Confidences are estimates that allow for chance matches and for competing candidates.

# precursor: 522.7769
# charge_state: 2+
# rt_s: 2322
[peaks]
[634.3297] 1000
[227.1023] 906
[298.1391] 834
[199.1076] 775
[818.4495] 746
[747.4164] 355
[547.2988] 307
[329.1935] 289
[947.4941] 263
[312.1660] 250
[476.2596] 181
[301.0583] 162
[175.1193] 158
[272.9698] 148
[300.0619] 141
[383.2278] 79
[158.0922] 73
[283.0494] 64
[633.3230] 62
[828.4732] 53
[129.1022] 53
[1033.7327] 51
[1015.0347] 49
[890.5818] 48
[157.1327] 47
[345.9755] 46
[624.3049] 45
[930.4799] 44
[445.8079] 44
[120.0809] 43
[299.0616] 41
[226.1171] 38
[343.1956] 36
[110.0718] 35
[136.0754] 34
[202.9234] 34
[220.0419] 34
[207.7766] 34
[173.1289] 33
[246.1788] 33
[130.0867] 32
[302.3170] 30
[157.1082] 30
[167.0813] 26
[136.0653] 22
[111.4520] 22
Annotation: {"175.1193": "y1", "329.1935": "y3", "476.2596": "y4", "547.2988": "y5", "634.3297": "y6", "747.4164": "y7", "818.4495": "y8", "947.4941": "y9", "227.1023": "b2", "298.1391": "b3", "157.1082": "y1-H2O", "158.0922": "y1-NH3", "312.1660": "y3-NH3", "199.1076": "a2", "343.1956": "ALSA internal", "120.0809": "immonium F"}
Best candidate: PEALSAFPGR (prob. 0.99)
Modified residues: none
Monoisotopic mass: 1043.5400 Da
Intensity explained: 80%
Backbone bonds with an ion: 8 of 9
Protein match: Terminal nucleotidyltransferase 5B (TENT5B, Q96A09)
Residues: 38-47
Organism: Homo sapiens

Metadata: The sample derives from Homo sapiens. Method used for fragmentation: HCD.